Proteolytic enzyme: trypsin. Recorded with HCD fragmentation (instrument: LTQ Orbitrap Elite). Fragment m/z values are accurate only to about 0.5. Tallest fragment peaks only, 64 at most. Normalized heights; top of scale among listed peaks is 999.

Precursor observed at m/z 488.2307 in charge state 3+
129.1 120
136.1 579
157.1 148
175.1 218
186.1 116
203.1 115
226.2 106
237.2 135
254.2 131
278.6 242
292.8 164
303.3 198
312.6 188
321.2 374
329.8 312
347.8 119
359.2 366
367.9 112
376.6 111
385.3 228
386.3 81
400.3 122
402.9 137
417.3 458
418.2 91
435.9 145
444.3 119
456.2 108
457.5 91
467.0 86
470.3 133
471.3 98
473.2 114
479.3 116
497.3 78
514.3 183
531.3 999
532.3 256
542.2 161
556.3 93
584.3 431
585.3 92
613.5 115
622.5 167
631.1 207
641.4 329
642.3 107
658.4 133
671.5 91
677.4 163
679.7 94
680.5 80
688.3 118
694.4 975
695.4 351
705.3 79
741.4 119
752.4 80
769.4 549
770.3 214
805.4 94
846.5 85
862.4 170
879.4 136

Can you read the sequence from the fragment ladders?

For the precursor at m/z 488.2307 in charge state 3+, the neutral mass is 1461.670 Da.

We read the y series from the C-terminus, starting from water plus a proton (19.018):
y1 175.1: +156.1 = R
y2 303.3: +128.2 = K/Q
y3 417.3: +114.0 = N
y4 531.3: +114.0 = N
y5 694.4: +163.1 = Y
y7 879.4: +185.0 = a gap that may be A + N, or G + K/Q (this step gives no order)
Gap between the last y ion and the whole peptide (MH+): 583.3 = residues left unassigned

Starting from a proton (1.007), the b series reads from the N-terminus:
b2 203.1: +202.1 = a gap that may be A + M, or C + V, or D + S, or T + T (this step gives no order)
b3 359.2: +156.1 = R
b4 456.2: +97.0 = P
b5 584.3: +128.1 = K/Q
b6 641.4: +57.1 = G
b7 769.4: +128.0 = K/Q

The steps fix [202.1 Da]RP(K/Q)G(K/Q)YNN(K/Q)R, where a mass stands for residues that they leave open.

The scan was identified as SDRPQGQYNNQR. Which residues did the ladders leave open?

Gap 202.1 -> SD (202.059)
The peptide's calculated mass is 1461.671 Da.

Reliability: 0.99
Fragment annotation: 136.1 = Imm-Y, 175.1 = y1+, 203.1 = b2+, 292.8 = b5++, 303.3 = y2+, 321.2 = b6++, 347.8 = y5++, 359.2 = b3+, 385.3 = b7++, 417.3 = y3+, 418.2 = y3+ isotope, 456.2 = b4+, 467.0 = b8++, 514.3 = y4-NH3+, 531.3 = y4+, 532.3 = y4+ isotope, 556.3 = a5+, 584.3 = b5+, 585.3 = b5+ isotope, 631.1 = y10++, 641.4 = b6+, 642.3 = b6+ isotope, 677.4 = y5-NH3+, 688.3 = y11++, 694.4 = y5+, 695.4 = y5+ isotope, 769.4 = b7+, 770.3 = b7+ isotope, 879.4 = y7+